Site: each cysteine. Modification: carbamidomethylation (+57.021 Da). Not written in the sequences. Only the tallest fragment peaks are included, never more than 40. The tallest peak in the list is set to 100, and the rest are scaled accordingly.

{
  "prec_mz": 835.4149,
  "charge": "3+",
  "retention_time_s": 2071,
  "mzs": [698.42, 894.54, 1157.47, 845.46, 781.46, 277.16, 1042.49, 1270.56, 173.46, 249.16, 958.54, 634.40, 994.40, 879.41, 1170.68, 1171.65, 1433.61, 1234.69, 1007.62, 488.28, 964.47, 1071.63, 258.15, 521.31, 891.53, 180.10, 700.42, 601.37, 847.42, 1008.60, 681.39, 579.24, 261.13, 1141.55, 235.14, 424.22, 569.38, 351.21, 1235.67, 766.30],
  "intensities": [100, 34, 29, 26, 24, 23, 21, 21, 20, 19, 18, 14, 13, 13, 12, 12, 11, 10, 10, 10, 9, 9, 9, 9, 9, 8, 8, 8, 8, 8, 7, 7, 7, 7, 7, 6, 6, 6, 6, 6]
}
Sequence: VYEKDN[Deamidated]DEYIYILM[Oxidation]PLALRE, 80%
Observed mass: 2503.223 Da
Explained peaks: 488.28 = y4, 601.37 = y5, 698.42 = y6, 845.46 = y7, 958.54 = y8, 1071.63 = y9, 1234.69 = y10, 994.40 = b8, 1157.47 = b9, 579.24 = b9^2, 1270.56 = b10, 1433.61 = b11, 681.39 = y6-NH3, 781.46 = y7-CH4SO, 894.54 = y8-CH4SO, 235.14 = a2, 249.16 = YI-CO internal, 258.15 = EK internal, 261.13 = LM[Oxidation] internal, 277.16 = YI internal

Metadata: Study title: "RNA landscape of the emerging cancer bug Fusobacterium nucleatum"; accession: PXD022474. Species of origin: Fusobacterium nucleatum subsp. nucleatum ATCC 23726. The sample: strain: ATCC 23726. The enzyme used for digestion was trypsin. MS instrument: Orbitrap Fusion | fragmentation: HCD.